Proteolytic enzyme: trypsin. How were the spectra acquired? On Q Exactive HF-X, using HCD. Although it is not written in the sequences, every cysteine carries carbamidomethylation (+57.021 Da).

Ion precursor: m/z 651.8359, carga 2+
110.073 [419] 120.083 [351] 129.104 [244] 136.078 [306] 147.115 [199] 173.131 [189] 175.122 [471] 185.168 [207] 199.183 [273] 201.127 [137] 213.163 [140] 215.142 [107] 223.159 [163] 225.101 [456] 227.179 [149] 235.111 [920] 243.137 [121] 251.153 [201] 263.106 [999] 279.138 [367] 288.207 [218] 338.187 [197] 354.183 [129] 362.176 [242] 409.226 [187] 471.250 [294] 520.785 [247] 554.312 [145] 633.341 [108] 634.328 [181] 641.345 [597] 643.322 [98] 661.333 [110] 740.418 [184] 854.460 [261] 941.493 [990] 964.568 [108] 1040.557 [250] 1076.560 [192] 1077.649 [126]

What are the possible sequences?
#1 DFVSNVSHELR (0.99)

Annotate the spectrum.
175.12 [y_1 +R], 288.21 [y_2 +L], 554.31 [y_4 +HE], 641.35 [y_5 +S], 740.42 [y_6 +V], 854.46 [y_7 +N], 941.49 [y_8 +S], 471.25 [y_8^2+], 1040.56 [y_9 +V], 520.79 [y_9^2+], 263.11 [b_2 +DF], 362.18 [b_3 +V], 235.11 [a_2], 643.32 [parent-NH3^2+], 215.14 [internal EL-CO], 225.10 [internal SH], 243.14 [internal EL], 110.07 [imm H], 120.08 [imm F]